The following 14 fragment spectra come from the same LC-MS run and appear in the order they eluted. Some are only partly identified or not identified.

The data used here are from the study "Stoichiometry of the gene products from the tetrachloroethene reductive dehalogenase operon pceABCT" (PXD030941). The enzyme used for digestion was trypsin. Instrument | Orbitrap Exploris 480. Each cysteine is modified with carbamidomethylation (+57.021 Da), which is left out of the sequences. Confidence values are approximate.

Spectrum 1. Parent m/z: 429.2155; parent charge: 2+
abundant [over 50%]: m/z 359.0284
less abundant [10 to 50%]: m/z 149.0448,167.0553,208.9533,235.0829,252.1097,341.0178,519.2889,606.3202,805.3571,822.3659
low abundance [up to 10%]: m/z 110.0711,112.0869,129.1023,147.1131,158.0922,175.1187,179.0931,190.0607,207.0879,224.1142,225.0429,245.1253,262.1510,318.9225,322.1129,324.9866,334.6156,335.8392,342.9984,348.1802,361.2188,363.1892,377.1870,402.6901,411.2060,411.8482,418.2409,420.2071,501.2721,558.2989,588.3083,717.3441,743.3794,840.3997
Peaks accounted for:
110.0711	imm. H
112.0869	imm. R-NH3
129.1023	y1-H2O
147.1131	y1
224.1142	a2
235.0829	b2-NH3
252.1097	b2
363.1892	y6-H2O^2
420.2071	parent-H2O^2
588.3083	y5-H2O
606.3202	y5
743.3794	y6
Candidate peptides:
* NHRESSK: tentative, 40%

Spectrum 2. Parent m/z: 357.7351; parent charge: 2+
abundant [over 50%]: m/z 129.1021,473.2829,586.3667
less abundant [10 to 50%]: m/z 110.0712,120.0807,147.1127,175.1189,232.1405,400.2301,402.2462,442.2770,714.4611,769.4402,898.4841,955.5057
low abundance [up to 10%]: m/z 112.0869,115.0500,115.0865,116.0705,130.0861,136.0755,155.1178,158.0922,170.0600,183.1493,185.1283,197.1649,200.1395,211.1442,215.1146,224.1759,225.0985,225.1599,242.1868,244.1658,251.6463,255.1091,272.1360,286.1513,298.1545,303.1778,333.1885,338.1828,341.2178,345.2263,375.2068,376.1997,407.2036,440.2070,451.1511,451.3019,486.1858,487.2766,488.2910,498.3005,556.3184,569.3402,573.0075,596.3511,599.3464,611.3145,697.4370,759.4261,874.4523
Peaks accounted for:
112.0869	imm. R-NH3
158.0922	y1-NH3
175.1189	y1
215.1146	y2-NH3
224.1759	b2-H2O
225.1599	b2-NH3
232.1405	y2
242.1868	b2
286.1513	y3-NH3
303.1778	y3
402.2462	y4
473.2829	y5
569.3402	y6-NH3
586.3667	y6
714.4611	parent
Candidate peptides:
* KLAVAGR: confident, 99%
PTMs: none
Elemental formula: C31H59N11O8
Theoretical neutral mass: 713.4548 Da
Precursor mass error: +1.2 ppm
Intensity explained: 41%
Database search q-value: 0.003
Order not fixed by the main ion series: none

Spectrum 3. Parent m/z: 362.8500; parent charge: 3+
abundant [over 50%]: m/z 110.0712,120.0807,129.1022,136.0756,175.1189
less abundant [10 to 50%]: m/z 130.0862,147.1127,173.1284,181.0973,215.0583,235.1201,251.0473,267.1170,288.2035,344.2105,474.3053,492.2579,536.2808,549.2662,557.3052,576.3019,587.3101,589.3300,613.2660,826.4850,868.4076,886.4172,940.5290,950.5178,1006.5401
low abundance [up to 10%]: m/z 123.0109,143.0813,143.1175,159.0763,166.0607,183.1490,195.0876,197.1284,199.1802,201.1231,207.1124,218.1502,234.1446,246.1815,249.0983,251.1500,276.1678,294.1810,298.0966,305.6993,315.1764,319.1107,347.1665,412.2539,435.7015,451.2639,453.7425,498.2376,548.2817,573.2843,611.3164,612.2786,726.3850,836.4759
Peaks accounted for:
110.0712	imm. H
173.1284	a2
175.1189	y1
201.1231	b2
288.2035	y2
474.3053	y4
589.3300	y5
726.3850	y6
868.4076	y7-H2O
886.4172	y7
Candidate peptides:
* SLCHDSVLR: fairly confident, 90%
PTMs: only the fixed ones
Elemental formula: C44H75N15O15S
Theoretical neutral mass: 1085.5288 Da
Precursor mass error: -0.6 ppm
Intensity explained: 24%
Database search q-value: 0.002
Order not fixed by the main ion series: S1-L2, S6-V7

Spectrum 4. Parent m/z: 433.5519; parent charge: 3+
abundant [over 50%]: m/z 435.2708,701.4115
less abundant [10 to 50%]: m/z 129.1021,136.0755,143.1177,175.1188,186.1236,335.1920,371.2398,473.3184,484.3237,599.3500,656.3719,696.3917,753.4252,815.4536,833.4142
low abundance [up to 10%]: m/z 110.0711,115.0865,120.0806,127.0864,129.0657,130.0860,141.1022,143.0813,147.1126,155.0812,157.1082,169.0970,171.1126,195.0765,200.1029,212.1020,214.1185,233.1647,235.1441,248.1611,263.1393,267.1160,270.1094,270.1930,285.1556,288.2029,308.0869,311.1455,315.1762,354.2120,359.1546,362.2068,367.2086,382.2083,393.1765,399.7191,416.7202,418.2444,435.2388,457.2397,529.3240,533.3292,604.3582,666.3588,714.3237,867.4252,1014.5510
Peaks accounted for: no ion series assigned
Candidate peptides: not identified

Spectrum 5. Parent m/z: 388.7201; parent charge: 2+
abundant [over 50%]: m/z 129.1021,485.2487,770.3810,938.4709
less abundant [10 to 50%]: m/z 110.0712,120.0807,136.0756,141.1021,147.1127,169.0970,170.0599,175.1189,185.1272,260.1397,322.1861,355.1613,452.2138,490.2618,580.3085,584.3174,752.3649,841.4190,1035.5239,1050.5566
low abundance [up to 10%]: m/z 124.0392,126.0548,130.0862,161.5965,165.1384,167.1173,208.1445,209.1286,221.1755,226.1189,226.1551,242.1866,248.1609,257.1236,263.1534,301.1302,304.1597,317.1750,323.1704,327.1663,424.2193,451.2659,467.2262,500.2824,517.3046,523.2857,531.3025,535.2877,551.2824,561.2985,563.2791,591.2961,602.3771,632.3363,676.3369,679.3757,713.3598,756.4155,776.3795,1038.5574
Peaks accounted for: no ion series assigned
Candidate peptides: none found

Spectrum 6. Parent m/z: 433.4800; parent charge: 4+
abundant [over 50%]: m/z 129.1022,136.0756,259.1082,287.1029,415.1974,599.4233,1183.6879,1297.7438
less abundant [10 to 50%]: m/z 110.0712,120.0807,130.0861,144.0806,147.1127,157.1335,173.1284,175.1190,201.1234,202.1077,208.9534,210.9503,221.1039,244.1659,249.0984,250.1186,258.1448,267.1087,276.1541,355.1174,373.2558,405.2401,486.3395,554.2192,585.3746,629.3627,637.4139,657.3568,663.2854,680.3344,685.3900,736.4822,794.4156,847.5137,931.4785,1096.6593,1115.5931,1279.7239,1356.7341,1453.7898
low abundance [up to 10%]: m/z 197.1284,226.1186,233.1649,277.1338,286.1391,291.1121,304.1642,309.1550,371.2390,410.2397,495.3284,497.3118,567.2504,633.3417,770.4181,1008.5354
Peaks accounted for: no ion series assigned
Candidate peptides: no reliable match

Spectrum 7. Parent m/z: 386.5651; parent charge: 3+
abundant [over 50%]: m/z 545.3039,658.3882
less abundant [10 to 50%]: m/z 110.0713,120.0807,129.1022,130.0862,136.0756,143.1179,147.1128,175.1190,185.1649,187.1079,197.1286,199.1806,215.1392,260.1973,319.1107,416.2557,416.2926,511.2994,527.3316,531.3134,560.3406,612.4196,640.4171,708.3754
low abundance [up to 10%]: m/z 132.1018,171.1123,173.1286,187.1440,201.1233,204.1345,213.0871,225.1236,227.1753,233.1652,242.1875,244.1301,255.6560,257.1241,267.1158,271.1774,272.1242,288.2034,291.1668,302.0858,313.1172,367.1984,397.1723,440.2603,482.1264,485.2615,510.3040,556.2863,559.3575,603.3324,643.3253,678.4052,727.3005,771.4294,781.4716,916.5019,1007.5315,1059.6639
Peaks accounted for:
110.0713	imm. H
136.0756	imm. Y
175.1190	y1
242.1875	b2
271.1774	y5-H2O^2
291.1668	b5-H2O^2
559.3575	y5
678.4052	y6-H2O
916.5019	y8
Candidate peptides:
* KLGYHTLLGR: doubtful, 30%
* IKRSGMPQLK: doubtful, 5%

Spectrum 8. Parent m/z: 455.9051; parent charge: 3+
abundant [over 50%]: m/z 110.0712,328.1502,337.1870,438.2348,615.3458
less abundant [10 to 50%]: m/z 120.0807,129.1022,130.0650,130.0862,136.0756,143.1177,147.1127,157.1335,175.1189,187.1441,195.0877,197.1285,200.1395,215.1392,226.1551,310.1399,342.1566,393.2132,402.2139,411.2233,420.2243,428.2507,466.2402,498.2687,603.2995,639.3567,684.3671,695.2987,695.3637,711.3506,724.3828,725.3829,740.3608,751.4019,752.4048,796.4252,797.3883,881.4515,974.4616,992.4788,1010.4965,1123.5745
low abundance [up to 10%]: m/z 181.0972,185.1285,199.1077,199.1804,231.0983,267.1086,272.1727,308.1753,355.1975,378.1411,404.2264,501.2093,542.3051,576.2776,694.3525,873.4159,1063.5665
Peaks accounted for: no ion series assigned
Candidate peptides: none found

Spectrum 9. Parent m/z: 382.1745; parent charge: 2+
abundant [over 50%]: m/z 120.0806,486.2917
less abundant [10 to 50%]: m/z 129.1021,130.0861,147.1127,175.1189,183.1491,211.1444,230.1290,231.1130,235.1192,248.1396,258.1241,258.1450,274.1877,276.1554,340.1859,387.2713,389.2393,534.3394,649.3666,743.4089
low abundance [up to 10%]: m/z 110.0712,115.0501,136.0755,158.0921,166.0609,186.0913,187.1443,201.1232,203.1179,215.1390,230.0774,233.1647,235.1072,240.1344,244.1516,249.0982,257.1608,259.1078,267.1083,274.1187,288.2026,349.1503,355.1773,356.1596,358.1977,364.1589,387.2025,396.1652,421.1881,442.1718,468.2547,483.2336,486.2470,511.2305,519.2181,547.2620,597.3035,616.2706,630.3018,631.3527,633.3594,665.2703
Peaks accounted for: no ion series assigned
Candidate peptides: no reliable match

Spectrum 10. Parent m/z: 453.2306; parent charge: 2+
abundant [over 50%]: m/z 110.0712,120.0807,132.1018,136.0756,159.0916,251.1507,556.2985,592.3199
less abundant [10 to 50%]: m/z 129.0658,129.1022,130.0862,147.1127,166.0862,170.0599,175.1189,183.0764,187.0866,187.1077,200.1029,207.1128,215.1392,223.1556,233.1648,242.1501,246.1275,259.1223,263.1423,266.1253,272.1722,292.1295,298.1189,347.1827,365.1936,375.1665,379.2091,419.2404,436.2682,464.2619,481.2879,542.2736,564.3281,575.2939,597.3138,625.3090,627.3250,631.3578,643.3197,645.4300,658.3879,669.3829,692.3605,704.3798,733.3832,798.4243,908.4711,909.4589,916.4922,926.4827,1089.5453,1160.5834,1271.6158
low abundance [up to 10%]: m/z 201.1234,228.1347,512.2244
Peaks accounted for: no ion series assigned
Candidate peptides: no reliable match
Seems to contain ions of: AQAYQEIHFPR, 3+, precursor 453.90. Ions: y1 175.1189, b2 200.1029, y2 272.1722, y3 419.2404, y4 556.2985, y5 669.3829, y6 798.4243, y7 926.4827, y8 1089.5453, y9 1160.5834

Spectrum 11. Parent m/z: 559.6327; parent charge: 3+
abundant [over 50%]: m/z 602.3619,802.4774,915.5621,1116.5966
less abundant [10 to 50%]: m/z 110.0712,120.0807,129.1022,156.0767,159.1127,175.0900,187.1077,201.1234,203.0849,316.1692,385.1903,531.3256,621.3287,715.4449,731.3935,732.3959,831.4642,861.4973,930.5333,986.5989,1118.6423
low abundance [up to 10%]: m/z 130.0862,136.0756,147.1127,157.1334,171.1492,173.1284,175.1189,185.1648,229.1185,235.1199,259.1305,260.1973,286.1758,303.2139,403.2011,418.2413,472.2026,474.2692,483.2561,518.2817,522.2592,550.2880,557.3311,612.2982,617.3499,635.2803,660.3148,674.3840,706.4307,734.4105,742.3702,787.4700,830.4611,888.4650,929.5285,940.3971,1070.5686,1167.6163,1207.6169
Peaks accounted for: no ion series assigned
Candidate peptides: unassigned
Seems to contain ions of: MALSLAIDRK, 2+, precursor 559.32. Ions: y1 147.1127, b2 203.0849, y2 303.2139, b3 316.1692, b4 403.2011, y3 418.2413, y4 531.3256, y5 602.3619, y6 715.4449, y7 802.4774, y8 915.5621, y9 986.5989

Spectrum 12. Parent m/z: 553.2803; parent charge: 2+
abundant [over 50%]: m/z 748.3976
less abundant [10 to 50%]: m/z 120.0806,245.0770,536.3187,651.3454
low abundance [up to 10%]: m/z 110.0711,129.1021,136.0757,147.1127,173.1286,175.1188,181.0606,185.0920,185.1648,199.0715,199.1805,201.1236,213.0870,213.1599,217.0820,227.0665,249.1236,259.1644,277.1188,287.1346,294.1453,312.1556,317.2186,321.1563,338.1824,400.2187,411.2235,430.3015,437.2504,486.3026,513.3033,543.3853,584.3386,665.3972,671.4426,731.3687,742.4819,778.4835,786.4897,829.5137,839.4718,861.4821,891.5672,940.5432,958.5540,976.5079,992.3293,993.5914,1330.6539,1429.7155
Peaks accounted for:
136.0757	imm. Y
175.1188	y1
185.0920	int PD-CO
213.0870	int PD
217.0820	a2
227.0665	b2-H2O
245.0770	b2
312.1556	int PDV
321.1563	y2-NH3
338.1824	y2
411.2235	int PDVV
437.2504	y3
536.3187	y4
651.3454	y5
731.3687	y6-NH3
748.3976	y6
861.4821	y7
976.5079	y8
Candidate peptides:
* EDLPDVVYR: confident, 99%
PTMs: none
Elemental formula: C49H76N12O17
Theoretical neutral mass: 1104.5451 Da
Precursor mass error: +0.8 ppm
Intensity explained: 69%
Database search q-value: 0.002
Order not fixed by the main ion series: none

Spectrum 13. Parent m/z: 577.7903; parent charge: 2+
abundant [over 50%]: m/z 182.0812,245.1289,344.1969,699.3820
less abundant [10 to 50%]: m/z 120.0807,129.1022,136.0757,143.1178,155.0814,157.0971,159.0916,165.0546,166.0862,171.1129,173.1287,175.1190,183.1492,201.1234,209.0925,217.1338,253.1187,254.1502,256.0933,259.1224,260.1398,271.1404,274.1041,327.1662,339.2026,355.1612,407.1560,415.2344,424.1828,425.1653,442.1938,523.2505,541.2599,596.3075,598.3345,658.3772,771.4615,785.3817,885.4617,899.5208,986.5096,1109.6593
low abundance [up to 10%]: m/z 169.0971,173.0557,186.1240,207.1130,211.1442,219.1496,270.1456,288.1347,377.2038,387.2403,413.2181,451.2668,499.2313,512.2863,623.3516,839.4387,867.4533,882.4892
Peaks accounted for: no ion series assigned
Candidate peptides: none found
Seems to contain ions of: GVNVPGVPIQLPAITEK, 3+, precursor 578.01. Ions: b2 157.0971, b3 271.1404, y3 377.2038, b7 623.3516, y6 658.3772, y7 771.4615, y8 899.5208, y10 1109.6593

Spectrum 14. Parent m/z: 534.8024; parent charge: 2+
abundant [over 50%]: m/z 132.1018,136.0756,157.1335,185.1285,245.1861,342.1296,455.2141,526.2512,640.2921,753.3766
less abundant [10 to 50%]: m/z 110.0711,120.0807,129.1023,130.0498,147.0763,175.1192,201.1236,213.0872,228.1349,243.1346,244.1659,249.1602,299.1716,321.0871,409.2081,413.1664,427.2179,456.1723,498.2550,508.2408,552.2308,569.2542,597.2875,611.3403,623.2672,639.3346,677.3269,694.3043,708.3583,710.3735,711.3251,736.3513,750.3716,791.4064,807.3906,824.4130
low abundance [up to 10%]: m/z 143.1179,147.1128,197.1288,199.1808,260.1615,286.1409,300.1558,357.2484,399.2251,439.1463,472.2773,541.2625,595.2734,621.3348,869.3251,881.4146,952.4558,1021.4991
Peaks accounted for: no ion series assigned
Candidate peptides: no peptide assigned